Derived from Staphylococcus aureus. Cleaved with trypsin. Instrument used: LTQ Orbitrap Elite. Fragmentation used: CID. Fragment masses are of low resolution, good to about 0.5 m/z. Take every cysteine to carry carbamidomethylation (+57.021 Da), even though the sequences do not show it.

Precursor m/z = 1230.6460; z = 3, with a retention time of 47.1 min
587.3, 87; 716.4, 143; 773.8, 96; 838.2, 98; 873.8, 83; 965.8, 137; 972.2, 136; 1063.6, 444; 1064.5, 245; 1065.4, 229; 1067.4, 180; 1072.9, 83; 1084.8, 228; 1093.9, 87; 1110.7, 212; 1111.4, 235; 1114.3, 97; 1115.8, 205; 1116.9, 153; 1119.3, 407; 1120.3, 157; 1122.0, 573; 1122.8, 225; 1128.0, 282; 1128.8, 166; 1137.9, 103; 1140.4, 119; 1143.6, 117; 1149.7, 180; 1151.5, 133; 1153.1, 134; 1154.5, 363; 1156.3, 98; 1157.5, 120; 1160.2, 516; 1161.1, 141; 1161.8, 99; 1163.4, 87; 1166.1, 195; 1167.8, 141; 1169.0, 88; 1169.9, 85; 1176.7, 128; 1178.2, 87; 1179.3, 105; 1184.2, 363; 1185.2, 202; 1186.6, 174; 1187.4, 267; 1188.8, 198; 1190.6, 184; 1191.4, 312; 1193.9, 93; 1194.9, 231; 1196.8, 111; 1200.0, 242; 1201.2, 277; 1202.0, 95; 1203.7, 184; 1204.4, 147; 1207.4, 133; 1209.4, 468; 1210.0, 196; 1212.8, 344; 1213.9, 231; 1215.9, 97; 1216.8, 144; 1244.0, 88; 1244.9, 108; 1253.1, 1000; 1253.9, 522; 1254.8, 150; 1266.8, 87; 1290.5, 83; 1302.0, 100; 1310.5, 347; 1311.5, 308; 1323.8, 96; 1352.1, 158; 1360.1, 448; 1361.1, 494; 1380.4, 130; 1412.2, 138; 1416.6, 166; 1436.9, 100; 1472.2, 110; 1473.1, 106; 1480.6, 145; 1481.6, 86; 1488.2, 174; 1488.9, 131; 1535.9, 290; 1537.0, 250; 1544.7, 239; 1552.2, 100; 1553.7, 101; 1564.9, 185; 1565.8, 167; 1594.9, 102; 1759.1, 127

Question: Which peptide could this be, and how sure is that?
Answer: LVDFQQQIVDHIQPVKQEFIPAERDEALVER - 99%

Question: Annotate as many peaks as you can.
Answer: 587.3 (y5+) | 716.4 (y6+) | 965.8 (y16++) | 1063.6 (y18++) | 1122.0 (y28+++) | 1160.2 (y29+++) | 1184.2 (y20++) | 1186.6 (b10+) | 1203.7 (b20++) | 1253.1 (y21++) | 1310.5 (y22++) | 1323.8 (b11+) | 1352.1 (b23++) | 1360.1 (y23++) | 1416.6 (y24++) | 1436.9 (b12+) | 1480.6 (y25++) | 1544.7 (y13+) | 1552.2 (b26++) | 1564.9 (b13+) | 1565.8 (b13+ M+1)

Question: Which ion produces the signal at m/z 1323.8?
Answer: The signal at m/z 1323.8 corresponds to b11+, namely the first 11 residues (LVDFQQQIVDH), charge 1+.

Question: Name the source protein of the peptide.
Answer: Polyribonucleotide nucleotidyltransferase (pnp, Q99UJ8), residues 215 to 245.

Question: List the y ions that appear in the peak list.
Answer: y5, y6, y13, y16, y18, y20, y21, y22, y23, y24, y25, y28 and y29.